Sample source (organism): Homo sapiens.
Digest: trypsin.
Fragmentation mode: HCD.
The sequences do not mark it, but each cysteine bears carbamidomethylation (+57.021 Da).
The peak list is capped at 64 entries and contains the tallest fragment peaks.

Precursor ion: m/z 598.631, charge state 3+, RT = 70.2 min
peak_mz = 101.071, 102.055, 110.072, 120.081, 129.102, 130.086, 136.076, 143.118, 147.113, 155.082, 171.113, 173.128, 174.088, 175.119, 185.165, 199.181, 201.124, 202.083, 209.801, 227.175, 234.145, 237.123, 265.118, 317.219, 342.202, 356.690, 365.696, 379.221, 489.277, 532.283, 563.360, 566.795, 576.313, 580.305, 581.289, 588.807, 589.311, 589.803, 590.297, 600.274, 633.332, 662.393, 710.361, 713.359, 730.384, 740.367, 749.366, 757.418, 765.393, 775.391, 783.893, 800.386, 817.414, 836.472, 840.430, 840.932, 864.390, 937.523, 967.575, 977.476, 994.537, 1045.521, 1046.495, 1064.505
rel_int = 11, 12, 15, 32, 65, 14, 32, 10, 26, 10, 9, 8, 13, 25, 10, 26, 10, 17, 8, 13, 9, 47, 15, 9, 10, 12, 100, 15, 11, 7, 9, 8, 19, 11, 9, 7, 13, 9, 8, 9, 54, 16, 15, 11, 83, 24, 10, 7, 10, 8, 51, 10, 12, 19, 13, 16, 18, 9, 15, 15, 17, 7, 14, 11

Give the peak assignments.
175.119: y1; 489.277: y4; 576.313: y5; 633.332: y6; 730.384: y7; 365.696: y7^2; 817.414: y8; 1045.521: y10; 765.393: y14^2; 265.118: b2; 749.366: b6; 864.390: b7; 977.476: b8; 1064.505: b9; 581.289: b10^2; 713.359: y7-NH3; 356.690: y7-H2O^2; 800.386: y8-NH3; 1046.495: b9-H2O; 237.123: a2; 155.082: int PG; 173.128: int LS-CO; 201.124: int LS; 342.202: int LDL; 101.071: imm(Q); 110.072: imm(H); 120.081: imm(F); 136.076: imm(Y)

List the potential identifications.
TYFSHLDLSPGSSQVR
Confidence: 0.99

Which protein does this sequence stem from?
Hemoglobin subunit theta-1 (HBQ1, P09105), residues 42 to 57.

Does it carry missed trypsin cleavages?
The peptide contains none.

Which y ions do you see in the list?
y1, y4, y5, y6, y7, y8, y10 and y14.

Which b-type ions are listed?
b2, b6, b7, b8, b9 and b10.